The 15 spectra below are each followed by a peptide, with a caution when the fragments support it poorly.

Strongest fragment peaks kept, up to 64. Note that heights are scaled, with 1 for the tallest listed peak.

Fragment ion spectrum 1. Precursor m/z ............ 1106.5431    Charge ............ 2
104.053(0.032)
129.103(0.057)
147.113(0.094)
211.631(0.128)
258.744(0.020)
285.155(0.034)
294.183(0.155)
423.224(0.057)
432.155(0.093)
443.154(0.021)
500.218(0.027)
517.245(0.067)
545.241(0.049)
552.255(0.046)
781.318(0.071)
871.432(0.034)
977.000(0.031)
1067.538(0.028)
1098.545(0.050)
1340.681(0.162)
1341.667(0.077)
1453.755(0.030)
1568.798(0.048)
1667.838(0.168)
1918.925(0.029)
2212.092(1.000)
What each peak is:
y1 +K 147.113
y2 +F 294.183
y3 +E 423.224
y4 +E 552.255
y12 1340.681
y13 +L 1453.755
y14 +D 1568.798
y15 +V 1667.838
b4 432.155
b5 +I 545.241
b18 1918.925
y1-H2O 129.103
a5 517.245
precursor 2212.092
int(NGI) 285.155
imm(M) 104.053
Peptide call: MENGIVDLPATLAEALEEFK with a sodium ion in place of a proton (+21.982 Da) (unlocalised)
Match confidence: low
Measured neutral mass: 2211.072 Da

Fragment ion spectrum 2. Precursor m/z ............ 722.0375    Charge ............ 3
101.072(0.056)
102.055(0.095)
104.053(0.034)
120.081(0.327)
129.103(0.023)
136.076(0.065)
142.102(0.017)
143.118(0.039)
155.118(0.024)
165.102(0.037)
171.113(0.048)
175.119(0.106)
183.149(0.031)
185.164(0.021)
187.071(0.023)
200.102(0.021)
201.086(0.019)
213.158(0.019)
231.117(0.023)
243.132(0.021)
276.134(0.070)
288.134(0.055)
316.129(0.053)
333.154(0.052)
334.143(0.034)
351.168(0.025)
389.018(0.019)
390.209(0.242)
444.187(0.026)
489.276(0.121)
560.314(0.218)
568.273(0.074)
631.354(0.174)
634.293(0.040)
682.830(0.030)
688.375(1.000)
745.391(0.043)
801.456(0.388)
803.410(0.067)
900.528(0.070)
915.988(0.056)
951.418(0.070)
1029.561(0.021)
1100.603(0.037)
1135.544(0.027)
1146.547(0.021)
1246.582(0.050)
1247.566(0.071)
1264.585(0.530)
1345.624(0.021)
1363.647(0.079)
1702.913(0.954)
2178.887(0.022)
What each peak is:
y1 +R 175.119
y4 +GAS 390.209
y5 +V 489.276
y6 +A 560.314
y7 +A 631.354
y8 +G 688.375
y9 +L 801.456
y10 +V 900.528
y11 +E 1029.561
y12 +A 1100.603
y17 1702.913
y18 2+ +Q 915.988
b2 +EG 187.071
b3 +F 334.143
b8 951.418
b10 +LA 1135.544
b11 +E 1264.585
b12 +V 1363.647
b3-H2O 316.129
b4-H2O 444.187
b11-H2O 1246.582
b11-NH3 1247.566
b12-H2O 1345.624
a1 102.055
int(LG-CO) 143.118
int(LG) 171.113
int(VL-CO) 185.164
int(GAA) 200.102
int(AE) 201.086
int(VL) 213.158
int(FQ) 276.134
int(GFQ) 333.154
imm(Q) 101.072
imm(F) 120.081
Peptide call: EGFQPLQELAEVLGAAVGASR plus a sodium ion in place of a proton (+21.982 Da), site not determined
Match confidence: fairly high
Source protein: Electron transfer flavoprotein subunit alpha (etfA, P94551); Measured neutral mass: 2163.091 Da

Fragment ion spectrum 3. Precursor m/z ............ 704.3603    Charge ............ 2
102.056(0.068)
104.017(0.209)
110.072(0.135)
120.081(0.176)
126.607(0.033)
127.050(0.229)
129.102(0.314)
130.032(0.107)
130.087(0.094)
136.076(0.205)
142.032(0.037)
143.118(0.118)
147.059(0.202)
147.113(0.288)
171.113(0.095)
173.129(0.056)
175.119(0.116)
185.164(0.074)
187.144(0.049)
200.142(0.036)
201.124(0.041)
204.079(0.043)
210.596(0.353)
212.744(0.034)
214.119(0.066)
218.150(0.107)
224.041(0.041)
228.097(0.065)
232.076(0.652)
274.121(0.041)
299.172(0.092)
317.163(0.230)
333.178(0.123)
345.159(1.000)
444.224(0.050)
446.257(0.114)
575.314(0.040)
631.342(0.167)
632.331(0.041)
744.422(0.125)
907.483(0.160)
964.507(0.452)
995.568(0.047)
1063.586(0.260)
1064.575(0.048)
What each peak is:
y1 +K 147.113
y2 +A 218.150
y3 +D 333.178
y4 +L 446.257
y6 +GQ 631.342
y7 +I 744.422
y8 +Y 907.483
y9 +G 964.507
y10 +V 1063.586
b2 +C[+71.0371]G 232.076
b3 +I 345.159
b4 +V 444.224
y1-H2O 129.102
y1-NH3 130.087
y2-NH3 201.124
a1 147.059
a2 204.079
a3 317.163
int(GI-CO) 143.118
int(GI) 171.113
int(IGQ) 299.172
imm(Y) 136.076
Peptide call: C[+71.0371]GIVGYIGQLDAK
Match confidence: fairly high
Source protein: Glutamine--fructose-6-phosphate aminotransferase [isomerizing] (glmS, P0CI73); Measured neutral mass: 1406.706 Da

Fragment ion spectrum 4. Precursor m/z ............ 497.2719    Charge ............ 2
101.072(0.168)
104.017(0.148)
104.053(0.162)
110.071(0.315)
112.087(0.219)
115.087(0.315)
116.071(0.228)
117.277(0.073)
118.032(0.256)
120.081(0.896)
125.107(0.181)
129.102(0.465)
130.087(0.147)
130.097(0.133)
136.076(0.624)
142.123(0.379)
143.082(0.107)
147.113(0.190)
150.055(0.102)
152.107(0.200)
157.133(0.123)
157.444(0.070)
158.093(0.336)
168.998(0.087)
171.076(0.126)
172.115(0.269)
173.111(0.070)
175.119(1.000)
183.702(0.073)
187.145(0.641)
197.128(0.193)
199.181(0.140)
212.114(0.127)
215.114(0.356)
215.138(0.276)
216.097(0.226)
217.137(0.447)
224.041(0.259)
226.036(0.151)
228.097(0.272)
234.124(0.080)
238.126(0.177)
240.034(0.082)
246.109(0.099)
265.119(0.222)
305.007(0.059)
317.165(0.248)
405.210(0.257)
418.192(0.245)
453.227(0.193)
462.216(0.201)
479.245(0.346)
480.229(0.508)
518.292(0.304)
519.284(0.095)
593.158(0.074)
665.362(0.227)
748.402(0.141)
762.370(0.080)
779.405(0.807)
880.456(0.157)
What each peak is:
y1 +R 175.119
y3 +E[Methyl]S 405.210
y4 +L 518.292
y5 +F 665.362
y6 +N 779.405
y7 +T 880.456
b2 +LT 215.138
y1-NH3 158.093
y6-NH3 762.370
b2-H2O 197.128
a2 187.145
imm(R-NH3) 112.087
imm(F) 120.081
Peptide call: LTNFLE[Methyl]SR
Match confidence: fairly high
Modifications: methylation on E6; Monoisotopic mass: 992.5291 Da; Source protein: HPr kinase/phosphorylase (hprK, O34483); Measured neutral mass: 992.529 Da

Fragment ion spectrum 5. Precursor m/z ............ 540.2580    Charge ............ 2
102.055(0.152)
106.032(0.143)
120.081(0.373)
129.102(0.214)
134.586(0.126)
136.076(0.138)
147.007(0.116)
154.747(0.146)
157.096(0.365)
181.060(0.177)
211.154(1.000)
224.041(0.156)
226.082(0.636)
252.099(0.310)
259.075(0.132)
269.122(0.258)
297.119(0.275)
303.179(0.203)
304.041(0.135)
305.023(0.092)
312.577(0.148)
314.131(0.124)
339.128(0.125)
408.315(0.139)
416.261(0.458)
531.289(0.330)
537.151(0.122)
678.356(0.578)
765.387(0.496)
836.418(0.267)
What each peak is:
y2 +NR[Methyl] 303.179
y3 +I 416.261
y4 +D 531.289
y5 +F 678.356
y6 +S 765.387
y7 +A 836.418
b2-H2O 226.082
b3-H2O 297.119
a1 102.055
imm(F) 120.081
Peptide call: ENASFDINR[Methyl]
Match confidence: fairly high
Modifications: methylation on R9; Monoisotopic mass: 1078.5043 Da; Source protein: Adenylosuccinate lyase (purB, P12047); Measured neutral mass: 1078.501 Da

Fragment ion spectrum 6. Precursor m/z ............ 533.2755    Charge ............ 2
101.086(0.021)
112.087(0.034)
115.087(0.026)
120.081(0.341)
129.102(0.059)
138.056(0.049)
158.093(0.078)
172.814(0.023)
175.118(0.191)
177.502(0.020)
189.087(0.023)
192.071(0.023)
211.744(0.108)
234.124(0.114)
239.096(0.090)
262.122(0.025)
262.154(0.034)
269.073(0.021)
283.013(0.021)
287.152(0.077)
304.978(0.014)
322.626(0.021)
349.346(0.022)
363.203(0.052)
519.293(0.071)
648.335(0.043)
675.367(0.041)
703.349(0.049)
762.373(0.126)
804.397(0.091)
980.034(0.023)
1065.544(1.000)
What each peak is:
y1 +R 175.118
y3 +ST 363.203
y5 +GV 519.293
y6 +E 648.335
y7 +N 762.373
b6 703.349
y1-NH3 158.093
b2-NH3 287.152
precursor 1065.544
imm(R-NH3) 112.087
imm(F) 120.081
Peptide call: FRNEGVSTR
Match confidence: high
Modifications: none; Monoisotopic mass: 1064.5363 Da; Source protein: Lysine--tRNA ligase (lysS, P37477); Measured neutral mass: 1064.536 Da

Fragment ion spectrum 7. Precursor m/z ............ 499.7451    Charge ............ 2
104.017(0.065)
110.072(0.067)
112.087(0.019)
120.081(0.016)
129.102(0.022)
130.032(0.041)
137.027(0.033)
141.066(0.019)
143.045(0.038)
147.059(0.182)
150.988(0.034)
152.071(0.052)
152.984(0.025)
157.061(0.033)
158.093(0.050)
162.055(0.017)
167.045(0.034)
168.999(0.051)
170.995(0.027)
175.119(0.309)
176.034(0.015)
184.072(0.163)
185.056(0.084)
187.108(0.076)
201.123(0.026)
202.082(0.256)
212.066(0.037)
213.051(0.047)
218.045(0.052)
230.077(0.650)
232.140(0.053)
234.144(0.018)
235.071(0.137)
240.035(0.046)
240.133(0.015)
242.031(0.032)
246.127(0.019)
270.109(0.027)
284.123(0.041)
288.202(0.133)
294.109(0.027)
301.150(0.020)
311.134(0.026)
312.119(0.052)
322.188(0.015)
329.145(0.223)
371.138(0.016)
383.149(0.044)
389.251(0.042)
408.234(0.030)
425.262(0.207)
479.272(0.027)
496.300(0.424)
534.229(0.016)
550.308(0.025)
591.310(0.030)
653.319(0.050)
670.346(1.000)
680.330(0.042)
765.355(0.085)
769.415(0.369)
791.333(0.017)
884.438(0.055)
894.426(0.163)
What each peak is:
y1 +R 175.119
y2 +I 288.202
y3 +H 425.262
y4 +A 496.300
y5 +C[+71.0371] 670.346
y6 +V 769.415
y7 +D 884.438
b2 +ND 230.077
b3 +V 329.145
y1-NH3 158.093
y3-NH3 408.234
y4-NH3 479.272
y5-NH3 653.319
b2-H2O 212.066
b2-NH3 213.051
b3-H2O 311.134
b3-NH3 312.119
a2 202.082
a3 301.150
int(AHI) 322.188
int(C[+71.0371]AH) 383.149
imm(H) 110.072
imm(R-NH3) 112.087
Peptide call: NDVC[+71.0371]AHIR
Match confidence: fairly high
Source protein: Triosephosphate isomerase (tpiA, P27876); Measured neutral mass: 997.476 Da

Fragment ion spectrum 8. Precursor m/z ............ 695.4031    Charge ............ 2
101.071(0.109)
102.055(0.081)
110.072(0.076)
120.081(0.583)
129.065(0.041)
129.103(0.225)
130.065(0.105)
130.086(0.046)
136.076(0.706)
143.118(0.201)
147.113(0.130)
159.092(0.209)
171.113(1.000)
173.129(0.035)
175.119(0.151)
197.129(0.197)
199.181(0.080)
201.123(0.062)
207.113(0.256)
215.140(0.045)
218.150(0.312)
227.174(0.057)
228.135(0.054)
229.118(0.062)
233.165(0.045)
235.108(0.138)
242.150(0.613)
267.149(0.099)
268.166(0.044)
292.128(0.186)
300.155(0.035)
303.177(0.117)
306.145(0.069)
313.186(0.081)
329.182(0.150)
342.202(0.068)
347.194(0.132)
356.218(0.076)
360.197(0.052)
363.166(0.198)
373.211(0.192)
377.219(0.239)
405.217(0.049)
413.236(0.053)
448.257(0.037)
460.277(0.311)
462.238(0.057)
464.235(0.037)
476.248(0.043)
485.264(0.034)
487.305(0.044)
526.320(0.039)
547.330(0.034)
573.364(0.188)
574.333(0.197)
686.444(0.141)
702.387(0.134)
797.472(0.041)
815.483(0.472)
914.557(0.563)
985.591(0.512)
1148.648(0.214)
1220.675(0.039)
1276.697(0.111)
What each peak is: nothing assigned
Peptide call: unidentified
Measured neutral mass: 1388.792 Da

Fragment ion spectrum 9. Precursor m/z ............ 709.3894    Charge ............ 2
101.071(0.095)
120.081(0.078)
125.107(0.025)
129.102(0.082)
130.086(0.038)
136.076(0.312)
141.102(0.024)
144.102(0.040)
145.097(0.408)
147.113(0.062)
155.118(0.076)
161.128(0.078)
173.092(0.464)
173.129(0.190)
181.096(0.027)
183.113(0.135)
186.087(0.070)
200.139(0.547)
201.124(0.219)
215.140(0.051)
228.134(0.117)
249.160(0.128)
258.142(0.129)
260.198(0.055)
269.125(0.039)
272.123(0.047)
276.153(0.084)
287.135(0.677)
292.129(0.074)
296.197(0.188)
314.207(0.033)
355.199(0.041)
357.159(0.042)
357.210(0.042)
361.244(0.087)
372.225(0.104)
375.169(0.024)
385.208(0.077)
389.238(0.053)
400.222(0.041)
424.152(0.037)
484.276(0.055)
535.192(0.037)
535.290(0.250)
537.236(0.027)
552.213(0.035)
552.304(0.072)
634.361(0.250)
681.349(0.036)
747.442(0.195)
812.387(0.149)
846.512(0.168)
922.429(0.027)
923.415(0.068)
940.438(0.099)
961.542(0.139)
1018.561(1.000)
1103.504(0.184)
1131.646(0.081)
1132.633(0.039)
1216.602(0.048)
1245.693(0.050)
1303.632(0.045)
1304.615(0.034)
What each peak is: nothing assigned
Peptide call: no reliable match
Measured neutral mass: 1416.764 Da

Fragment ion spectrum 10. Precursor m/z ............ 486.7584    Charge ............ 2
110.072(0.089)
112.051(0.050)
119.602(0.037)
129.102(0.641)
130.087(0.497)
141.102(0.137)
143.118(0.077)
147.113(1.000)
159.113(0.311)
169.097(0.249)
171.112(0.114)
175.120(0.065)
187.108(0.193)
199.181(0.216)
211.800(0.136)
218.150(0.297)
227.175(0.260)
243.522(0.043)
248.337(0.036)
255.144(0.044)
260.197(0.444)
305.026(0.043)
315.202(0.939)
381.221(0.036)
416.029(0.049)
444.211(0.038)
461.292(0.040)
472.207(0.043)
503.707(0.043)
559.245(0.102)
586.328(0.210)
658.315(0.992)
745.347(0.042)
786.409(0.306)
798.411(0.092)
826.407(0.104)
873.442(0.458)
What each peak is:
y1 +K 147.113
y2 +A 218.150
y3 +P 315.202
y5 +RD 586.328
y7 +AE 786.409
y8 +S 873.442
b2 +VS 187.108
b6 658.315
b8 +PA 826.407
y1-H2O 129.102
y1-NH3 130.087
b2-H2O 169.097
a2 159.113
a8 798.411
Peptide call: VSAERDPAK
Match confidence: high
Modifications: none; Monoisotopic mass: 971.5036 Da; Source protein: Glyceraldehyde-3-phosphate dehydrogenase 1 (gapA, P09124); Measured neutral mass: 971.502 Da

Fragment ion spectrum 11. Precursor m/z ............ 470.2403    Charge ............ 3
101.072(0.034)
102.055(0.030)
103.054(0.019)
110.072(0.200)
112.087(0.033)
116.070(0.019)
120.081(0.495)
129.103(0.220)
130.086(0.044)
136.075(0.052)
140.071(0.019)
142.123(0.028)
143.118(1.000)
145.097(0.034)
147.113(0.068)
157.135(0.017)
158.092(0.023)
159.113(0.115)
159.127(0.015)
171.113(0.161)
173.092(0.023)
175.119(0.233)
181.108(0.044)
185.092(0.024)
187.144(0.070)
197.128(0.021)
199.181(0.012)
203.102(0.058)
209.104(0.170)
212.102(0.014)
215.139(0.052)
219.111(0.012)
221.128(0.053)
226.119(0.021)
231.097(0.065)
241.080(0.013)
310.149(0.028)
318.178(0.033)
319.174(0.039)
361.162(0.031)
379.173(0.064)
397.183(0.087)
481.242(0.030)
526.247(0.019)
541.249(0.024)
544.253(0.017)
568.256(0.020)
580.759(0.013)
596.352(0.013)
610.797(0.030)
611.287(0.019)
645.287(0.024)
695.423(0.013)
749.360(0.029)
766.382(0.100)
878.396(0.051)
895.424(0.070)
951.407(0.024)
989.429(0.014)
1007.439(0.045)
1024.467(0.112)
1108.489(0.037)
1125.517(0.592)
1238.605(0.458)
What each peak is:
y1 +R 175.119
y2 +E[Methyl] 318.178
y3 +Y 481.242
y4 2+ +R 319.174
y5 +E 766.382
y6 +E 895.424
y7 +E 1024.467
y8 +T 1125.517
y9 +I 1238.605
b2 +GL 171.113
y1-NH3 158.092
y5-NH3 749.360
y6-NH3 878.396
y7-NH3 1007.439
y8-NH3 1108.489
y9-H2O 2+ 610.797
y9-NH3 2+ 611.287
a2 143.118
int(IT-CO) 187.144
int(IT-H2O) 197.128
int(TE-CO) 203.102
int(IT) 215.139
int(TE) 231.097
imm(E) 102.055
imm(R-NH3) 112.087
imm(Y) 136.075
Peptide call: GLITEEERYE[Methyl]R
Match confidence: fairly high
Modifications: methylation on E10; Monoisotopic mass: 1407.6994 Da; Source protein: DNA-directed RNA polymerase subunit beta' (rpoC, P37871); Measured neutral mass: 1407.699 Da

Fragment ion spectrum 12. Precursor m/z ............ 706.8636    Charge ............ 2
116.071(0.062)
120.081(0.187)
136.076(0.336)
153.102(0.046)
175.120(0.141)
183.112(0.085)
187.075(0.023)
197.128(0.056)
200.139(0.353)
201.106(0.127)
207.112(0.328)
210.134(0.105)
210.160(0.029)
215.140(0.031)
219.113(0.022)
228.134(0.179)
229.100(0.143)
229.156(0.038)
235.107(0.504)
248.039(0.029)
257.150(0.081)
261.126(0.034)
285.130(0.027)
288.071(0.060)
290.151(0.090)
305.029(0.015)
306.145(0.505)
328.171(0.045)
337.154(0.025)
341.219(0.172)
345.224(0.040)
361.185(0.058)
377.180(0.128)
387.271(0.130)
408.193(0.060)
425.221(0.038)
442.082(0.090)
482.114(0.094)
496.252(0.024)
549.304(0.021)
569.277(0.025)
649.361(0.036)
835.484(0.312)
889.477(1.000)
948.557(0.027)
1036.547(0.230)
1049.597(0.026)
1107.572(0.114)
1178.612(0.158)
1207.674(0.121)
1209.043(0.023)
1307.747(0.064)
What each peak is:
y1 +R 175.120
y3 +LV 387.271
y5 +FD 649.361
y7 +PE[Methyl] 889.477
y8 +F 1036.547
y9 +A 1107.572
y10 +A 1178.612
b2 +AY 235.107
b3 +A 306.145
b4 +A 377.180
a2 207.112
int(AF) 219.113
int(AAF) 290.151
imm(F) 120.081
imm(Y) 136.076
Peptide call: AYAAFPE[Methyl]FDLVR
Match confidence: medium
Next best: AYAAFPEFD[Methyl]LVR, very low
These differ only in where the modification sits.
Source protein: Putative phosphatase YkrA (ykrA, Q45494); Measured neutral mass: 1411.713 Da

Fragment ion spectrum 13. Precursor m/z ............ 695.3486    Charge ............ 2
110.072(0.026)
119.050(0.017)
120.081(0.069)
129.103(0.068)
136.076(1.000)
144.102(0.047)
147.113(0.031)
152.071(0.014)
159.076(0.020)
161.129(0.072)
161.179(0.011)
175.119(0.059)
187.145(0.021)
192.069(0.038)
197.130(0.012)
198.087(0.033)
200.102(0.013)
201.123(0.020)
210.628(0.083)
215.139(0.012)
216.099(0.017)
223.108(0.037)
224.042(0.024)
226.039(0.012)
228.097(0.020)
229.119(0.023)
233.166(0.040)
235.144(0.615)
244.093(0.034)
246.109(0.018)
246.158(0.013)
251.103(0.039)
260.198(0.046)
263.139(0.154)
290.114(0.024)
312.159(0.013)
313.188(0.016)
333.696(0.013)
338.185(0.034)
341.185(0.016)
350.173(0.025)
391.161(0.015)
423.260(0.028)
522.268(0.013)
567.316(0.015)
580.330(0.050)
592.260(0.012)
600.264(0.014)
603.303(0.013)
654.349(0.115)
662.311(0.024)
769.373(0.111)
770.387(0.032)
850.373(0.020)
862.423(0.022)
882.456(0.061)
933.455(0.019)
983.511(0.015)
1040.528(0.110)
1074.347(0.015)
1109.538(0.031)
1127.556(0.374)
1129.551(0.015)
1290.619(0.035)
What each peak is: nothing assigned
Peptide call: not identified
Measured neutral mass: 1388.683 Da

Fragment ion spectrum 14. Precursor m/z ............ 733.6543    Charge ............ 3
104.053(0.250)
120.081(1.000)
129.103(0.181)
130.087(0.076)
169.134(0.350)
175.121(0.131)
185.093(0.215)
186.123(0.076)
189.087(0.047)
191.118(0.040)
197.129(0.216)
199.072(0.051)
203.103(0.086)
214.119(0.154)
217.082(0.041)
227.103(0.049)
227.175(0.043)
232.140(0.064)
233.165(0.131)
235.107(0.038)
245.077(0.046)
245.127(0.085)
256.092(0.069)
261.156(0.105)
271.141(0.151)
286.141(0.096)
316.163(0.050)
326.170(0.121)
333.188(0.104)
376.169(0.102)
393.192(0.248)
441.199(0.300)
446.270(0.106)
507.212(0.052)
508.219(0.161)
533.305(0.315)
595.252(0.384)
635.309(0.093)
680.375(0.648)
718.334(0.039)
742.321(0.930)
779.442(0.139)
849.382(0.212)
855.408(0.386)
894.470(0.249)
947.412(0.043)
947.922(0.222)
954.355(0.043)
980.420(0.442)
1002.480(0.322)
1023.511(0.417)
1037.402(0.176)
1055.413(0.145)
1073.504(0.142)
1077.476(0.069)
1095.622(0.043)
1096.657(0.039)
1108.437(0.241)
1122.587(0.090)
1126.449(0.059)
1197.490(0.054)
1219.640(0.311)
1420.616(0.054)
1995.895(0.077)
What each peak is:
y1 +R 175.121
y3 +MS 393.192
y4 +D 508.219
y5 +S 595.252
y6 +F 742.321
y7 +L 855.408
y8 +F 1002.480
y9 +A 1073.504
b2 +TT 203.103
b9 954.355
b10 +T 1055.413
b11 +A 1126.449
b12 +A 1197.490
y2-NH3 245.127
y3-NH3 376.169
b2-H2O 185.093
b3-H2O 286.141
b10-H2O 1037.402
b11-H2O 1108.437
int(DT-CO) 189.087
int(DT-H2O) 199.072
int(DT) 217.082
int(FS) 235.107
imm(M) 104.053
imm(F) 120.081
Peptide call: TTTPEEVGDTAAFLFSDMSR, carrying an aluminium ion in place of three protons (+23.958 Da) at an undetermined site
Match confidence: fairly high
Source protein: Enoyl-[acyl-carrier-protein] reductase [NADH] FabI (fabI, P54616); Measured neutral mass: 2197.941 Da

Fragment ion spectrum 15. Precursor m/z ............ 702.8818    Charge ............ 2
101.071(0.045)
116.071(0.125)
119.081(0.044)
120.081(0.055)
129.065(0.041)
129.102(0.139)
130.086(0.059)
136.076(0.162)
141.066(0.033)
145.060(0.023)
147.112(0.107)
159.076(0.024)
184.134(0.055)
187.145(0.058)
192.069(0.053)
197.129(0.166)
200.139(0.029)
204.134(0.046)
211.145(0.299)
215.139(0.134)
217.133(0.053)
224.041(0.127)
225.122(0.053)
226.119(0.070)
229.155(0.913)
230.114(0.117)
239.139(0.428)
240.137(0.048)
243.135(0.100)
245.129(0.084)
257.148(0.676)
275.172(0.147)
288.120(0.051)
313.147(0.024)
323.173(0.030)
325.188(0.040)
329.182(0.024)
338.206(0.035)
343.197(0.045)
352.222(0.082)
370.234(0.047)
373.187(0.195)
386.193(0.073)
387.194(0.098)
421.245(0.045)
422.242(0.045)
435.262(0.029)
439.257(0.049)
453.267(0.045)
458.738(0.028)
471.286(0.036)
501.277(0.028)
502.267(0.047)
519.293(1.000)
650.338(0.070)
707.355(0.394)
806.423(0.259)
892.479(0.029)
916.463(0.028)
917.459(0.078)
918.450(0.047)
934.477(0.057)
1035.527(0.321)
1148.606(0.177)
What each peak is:
y1 +K 147.112
y2 +Q 275.172
y3 +F 422.242
y4 +P 519.293
y5 +M 650.338
y6 +G 707.355
y7 +V 806.423
y8 +Q 934.477
y9 +T 1035.527
y10 +L 1148.606
b2 +E[Methyl]L 257.148
b3 +L 370.234
b4 +T 471.286
y1-H2O 129.102
y1-NH3 130.086
y4-NH3 502.267
y8-NH3 917.459
b2-H2O 239.139
b3-H2O 352.222
b4-H2O 453.267
a1 116.071
a2 229.155
int(LT-CO) 187.145
int(LT-H2O) 197.129
int(LT) 215.139
int(PF-CO) 217.133
int(TQ) 230.114
int(PF) 245.129
int(LTQ-H2O) 325.188
int(TQV) 329.182
int(LTQ) 343.197
int(PFQ) 373.187
imm(Q) 101.071
imm(F) 120.081
Peptide call: E[Methyl]LLTQVGMPFQK
Match confidence: fairly high
Modifications: methylation on E1; Monoisotopic mass: 1403.7483 Da; Source protein: Large ribosomal subunit protein uL5 (rplE, P12877); Measured neutral mass: 1403.749 Da

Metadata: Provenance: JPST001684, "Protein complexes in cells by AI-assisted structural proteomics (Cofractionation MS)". This sample is of Bacillus subtilis subsp. subtilis str. 168 origin. Proteins were proteolysed with trypsin. Acquired on Q Exactive.